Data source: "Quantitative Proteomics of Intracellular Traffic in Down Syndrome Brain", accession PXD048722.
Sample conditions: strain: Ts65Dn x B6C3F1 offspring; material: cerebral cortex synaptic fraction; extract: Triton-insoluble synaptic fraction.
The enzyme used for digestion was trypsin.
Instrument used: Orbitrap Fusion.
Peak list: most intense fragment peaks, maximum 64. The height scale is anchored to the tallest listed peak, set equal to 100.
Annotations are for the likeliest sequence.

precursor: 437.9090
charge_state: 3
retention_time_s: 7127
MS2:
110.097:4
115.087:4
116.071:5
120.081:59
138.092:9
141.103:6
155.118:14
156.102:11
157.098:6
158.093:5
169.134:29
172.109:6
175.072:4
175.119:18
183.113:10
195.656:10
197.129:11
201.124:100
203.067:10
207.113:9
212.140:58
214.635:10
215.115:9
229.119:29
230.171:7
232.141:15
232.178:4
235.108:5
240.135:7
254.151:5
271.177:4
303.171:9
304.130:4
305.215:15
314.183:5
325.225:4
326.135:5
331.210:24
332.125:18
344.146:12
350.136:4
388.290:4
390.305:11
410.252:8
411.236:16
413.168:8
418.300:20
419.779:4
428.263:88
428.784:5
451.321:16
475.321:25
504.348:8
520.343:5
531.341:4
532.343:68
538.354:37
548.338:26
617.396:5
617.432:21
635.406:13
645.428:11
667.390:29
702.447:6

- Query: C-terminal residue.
  It is lysine (K).

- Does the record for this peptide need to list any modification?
  Affirmative: a TMTpro tag on K9.

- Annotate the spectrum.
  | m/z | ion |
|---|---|
| 451.321 | y1 +K[+304.2071] |
| 538.354 | y2 +S |
| 635.406 | y3 +P |
| 229.119 | b2 +DI |
| 344.146 | b3 +D |
| 520.343 | y2-H2O |
| 617.396 | y3-H2O |
| 326.135 | b3-H2O |
| 413.168 | b4-H2O |
| 201.124 | a2 |
| 332.125 | internal DSF-H2O |
| 350.136 | internal DSF |
| 120.081 | immonium F |
| 305.215 | tag ion |

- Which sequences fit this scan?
  DIDSFVPSK[+304.2071] (prob. 99%)

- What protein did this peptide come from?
  Dihydrolipoyllysine-residue acetyltransferase component of pyruvate dehydrogenase complex, mitochondrial (Dlat, Q8BMF4), residues 383 to 391.